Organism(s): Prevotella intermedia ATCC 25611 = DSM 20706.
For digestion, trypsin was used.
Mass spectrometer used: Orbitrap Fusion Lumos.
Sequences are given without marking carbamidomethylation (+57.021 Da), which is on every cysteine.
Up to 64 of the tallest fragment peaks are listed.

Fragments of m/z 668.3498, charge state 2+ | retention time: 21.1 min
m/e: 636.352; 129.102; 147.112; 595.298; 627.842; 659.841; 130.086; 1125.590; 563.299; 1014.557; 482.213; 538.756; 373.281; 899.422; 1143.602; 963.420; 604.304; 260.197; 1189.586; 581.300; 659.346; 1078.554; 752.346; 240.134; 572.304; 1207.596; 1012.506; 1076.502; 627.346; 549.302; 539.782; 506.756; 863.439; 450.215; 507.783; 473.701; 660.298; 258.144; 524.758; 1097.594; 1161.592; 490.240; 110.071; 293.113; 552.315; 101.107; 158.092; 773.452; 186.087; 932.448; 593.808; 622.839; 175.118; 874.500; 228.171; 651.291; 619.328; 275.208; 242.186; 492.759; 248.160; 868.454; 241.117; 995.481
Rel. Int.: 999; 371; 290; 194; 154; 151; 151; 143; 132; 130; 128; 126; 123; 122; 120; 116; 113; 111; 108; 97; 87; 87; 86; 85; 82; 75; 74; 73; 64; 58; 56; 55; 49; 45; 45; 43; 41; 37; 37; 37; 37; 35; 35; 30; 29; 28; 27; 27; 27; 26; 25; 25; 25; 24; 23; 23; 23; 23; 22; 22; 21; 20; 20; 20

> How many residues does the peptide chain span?
The peptide is 11 residues long.

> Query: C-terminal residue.
Lysine (K).

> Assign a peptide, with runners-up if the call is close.
1. KEGM[Oxidation]TREDLLK	99%

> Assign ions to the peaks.
147.112  y_1
260.197  y_2
373.281  y_3
773.452  y_6
874.500  y_7
1078.554  y_9
539.782  y_9++
1207.596  y_10
604.304  y_10++
258.144  b_2
963.420  b_8
482.213  b_8++
1076.502  b_9
538.756  b_9++
1189.586  b_10
595.298  b_10++
129.102  y_1-H2O
130.086  y_1-NH3
242.186  y_2-H2O
1014.557  y_9-CH4SO
507.783  y_9-CH4SO++
1143.602  y_10-CH4SO
572.304  y_10-CH4SO++
240.134  b_2-H2O
241.117  b_2-NH3
899.422  b_8-CH4SO
473.701  b_8-NH3++
1012.506  b_9-CH4SO
1125.590  b_10-CH4SO
101.107  a_1
1161.592  a_10
636.352  precursor-CH4SO++
659.346  precursor-H2O++
659.841  precursor-NH3++

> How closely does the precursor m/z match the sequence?
The error is -1.0 ppm relative to the theoretical m/z of 668.3505.

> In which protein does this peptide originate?
Malate dehydrogenase (CTM58_06640, A0A2M8TV50), residues 87 to 97; number of other genes with the same peptide: 3.

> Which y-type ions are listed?
y1, y2, y3, y6, y7, y9 and y10.

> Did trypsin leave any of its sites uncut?
2; cleavage was missed after K1 and R6.